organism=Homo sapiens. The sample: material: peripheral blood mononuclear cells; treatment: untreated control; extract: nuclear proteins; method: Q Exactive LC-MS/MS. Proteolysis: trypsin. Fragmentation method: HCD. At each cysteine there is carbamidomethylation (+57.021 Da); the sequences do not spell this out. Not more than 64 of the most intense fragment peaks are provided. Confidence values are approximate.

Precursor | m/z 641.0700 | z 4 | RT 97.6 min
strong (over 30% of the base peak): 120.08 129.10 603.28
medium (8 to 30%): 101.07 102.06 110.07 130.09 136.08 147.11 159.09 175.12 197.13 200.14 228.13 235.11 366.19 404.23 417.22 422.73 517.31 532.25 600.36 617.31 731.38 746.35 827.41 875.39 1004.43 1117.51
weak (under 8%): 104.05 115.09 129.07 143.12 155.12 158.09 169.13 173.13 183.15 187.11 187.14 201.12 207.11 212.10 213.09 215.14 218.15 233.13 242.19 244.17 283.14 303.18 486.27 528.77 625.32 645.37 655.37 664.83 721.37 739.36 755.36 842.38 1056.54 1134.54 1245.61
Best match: RISEMEEELKM[+15.9949]LPDLKADNQR (90%)
Precursor mass error: -4.5 ppm
Backbone bonds with an ion: 15 of 20
Source protein: Protein phosphatase 1 regulatory subunit 12A (PPP1R12A, O14974)
Protein's organism: Homo sapiens
Observed mass: 2560.251 Da
Order taken from the database: R1-E4, M11-L12, P13-D14
Ions assigned: 101.07 = imm Q, 102.06 = imm E, 104.05 = imm M, 158.09 = y1-NH3, 175.12 = y1, 303.18 = y2, 366.19 = y6^2+, 417.22 = y3, 422.73 = y7^2+, 486.27 = b4, 528.77 = y9^2+, 532.25 = y4, 603.28 = y5, 617.31 = b5, 731.38 = y6, 746.35 = b6, 875.39 = b7, 1004.43 = b8, 1056.54 = y9, 1117.51 = b9, 1245.61 = b10